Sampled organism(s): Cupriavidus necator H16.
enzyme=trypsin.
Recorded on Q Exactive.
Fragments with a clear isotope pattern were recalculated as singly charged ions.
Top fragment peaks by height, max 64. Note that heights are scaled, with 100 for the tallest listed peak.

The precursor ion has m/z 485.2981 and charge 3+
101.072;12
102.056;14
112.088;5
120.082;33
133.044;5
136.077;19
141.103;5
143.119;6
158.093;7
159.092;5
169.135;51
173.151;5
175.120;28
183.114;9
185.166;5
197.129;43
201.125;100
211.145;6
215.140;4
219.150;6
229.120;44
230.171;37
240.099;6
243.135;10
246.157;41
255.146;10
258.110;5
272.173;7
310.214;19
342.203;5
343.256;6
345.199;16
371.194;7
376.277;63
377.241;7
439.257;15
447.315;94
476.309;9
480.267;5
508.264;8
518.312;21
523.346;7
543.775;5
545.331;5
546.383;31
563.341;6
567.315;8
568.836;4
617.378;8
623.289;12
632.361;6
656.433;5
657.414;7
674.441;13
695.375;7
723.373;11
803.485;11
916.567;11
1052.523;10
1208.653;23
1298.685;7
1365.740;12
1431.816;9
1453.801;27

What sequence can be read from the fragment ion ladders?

A neutral mass of 1452.872 Da follows from the precursor at m/z 485.2981 with charge 3+.

Series: y; read from: C-terminus; start: water plus a proton (19.018):
y1 376.277: +357.259 = K(+229.16)
y2 447.315: +71.038 = A
y3 546.383: +99.068 = V
y4 674.441: +128.058 = Q
y5 803.485: +129.044 = E
y6 916.567: +113.082 = L/I
From the end of the y ladder to the whole peptide (MH+): 537.31 = a stretch of undetermined residues

b ions, from the N-terminus, starting at a proton (1.007):
b2 229.120: +228.113 = a gap that fits D + L/I, or E + V, or M + P (order open)
b3 342.203: +113.083 = L/I
b4 439.257: +97.054 = P

b 439.257 plus y 916.567 differs from the neutral mass plus two protons by 99.06 = V

Reading, N- to C-terminus: {228.113}LPVLEQVAK[TMT6plex] (unresolved stretches are given as masses). L stands for leucine or isoleucine, which have the same mass.

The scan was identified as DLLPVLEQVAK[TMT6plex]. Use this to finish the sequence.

- DL: calculated 228.111, observed 228.113
The peptide's calculated mass is 1452.875 Da.

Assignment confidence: 99%
Peak labels:
| m/z | ion |
|---|---|
| 201.13 | a2 |
| 447.32 | y2 |
| 376.28 | y1 |
| 229.12 | b2 |
| 230.17 | tag ion |
| 546.38 | y3 |
| 310.21 | LPV internal |
| 439.26 | b4 |
| 102.06 | E immonium |
| 674.44 | y4 |
| 101.07 | Q immonium |
| 916.57 | y6 |
| 803.49 | y5 |
| 567.32 | PVLEQ internal |
| 657.41 | y4-NH3 |
| 371.19 | LEQ internal |
| 342.20 | b3 |
| 656.43 | y4-H2O |